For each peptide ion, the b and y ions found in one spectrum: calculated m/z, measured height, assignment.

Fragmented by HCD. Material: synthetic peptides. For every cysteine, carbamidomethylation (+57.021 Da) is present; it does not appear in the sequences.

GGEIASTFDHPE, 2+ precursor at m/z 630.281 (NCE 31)
(115.0502;3000) = b2
(148.0604;3701) = y1
(244.0928;9999) = b3
(245.1132;1200) = y2
(357.1768;1899) = b4
(382.1721;1500) = y3
(428.2140;1100) = b5
(497.1991;800) = y4
(515.2460;200) = b6
(644.2675;1700) = y5
(745.3151;2400) = y6
(832.3472;7900) = y7
(903.3843;9599) = y8
(1016.4683;1600) = y9

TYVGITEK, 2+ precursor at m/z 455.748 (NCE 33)
(147.1128;1999) = y1
(265.1183;3899) = b2
(276.1554;1700) = y2
(364.1867;100) = b3
(377.2031;4899) = y3
(490.2871;800) = y4
(547.3086;6899) = y5
(646.3770;9999) = y6
(809.4404;900) = y7

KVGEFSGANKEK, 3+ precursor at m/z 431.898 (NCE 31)
(147.1128;4883) = y1
(228.1707;1163) = b2
(259.6503;930) = y4++
(276.1554;1628) = y2
(285.1921;465) = b3
(295.1689;1628) = y5++
(323.6796;3722) = y6++
(324.6712;465) = b6++
(367.1956;3955) = y7++
(404.2504;2325) = y3
(414.2347;5814) = b4
(440.7298;4188) = y8++
(505.2511;930) = y9++
(518.2933;5581) = y4
(533.7618;8608) = y10++
(561.3031;4188) = b5
(574.2908;1163) = b11++
(583.2960;5581) = y11++
(589.3304;3024) = y5
(646.3519;9999) = y6
(705.3566;1861) = b7
(733.3839;6280) = y7
(776.3937;465) = b8
(880.4523;2094) = y8
(890.4366;233) = b9
(1066.5164;930) = y10

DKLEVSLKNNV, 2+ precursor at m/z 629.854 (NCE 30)
(118.0863;666) = y1
(232.1292;1833) = y2
(244.1292;9999) = b2
(346.1721;1500) = y3
(357.2133;7499) = b3
(474.2671;5668) = y4
(486.2558;5497) = b4
(514.2928;2666) = b9++
(571.3142;4167) = b10++
(572.3402;3833) = y10++
(585.3243;5834) = b5
(587.3511;3166) = y5
(672.3563;1666) = b6
(674.3832;9330) = y6
(773.4516;6830) = y7
(785.4404;2500) = b7
(902.4942;9164) = y8
(913.5353;2500) = b8
(1015.5782;7831) = y9
(1027.5782;1333) = b9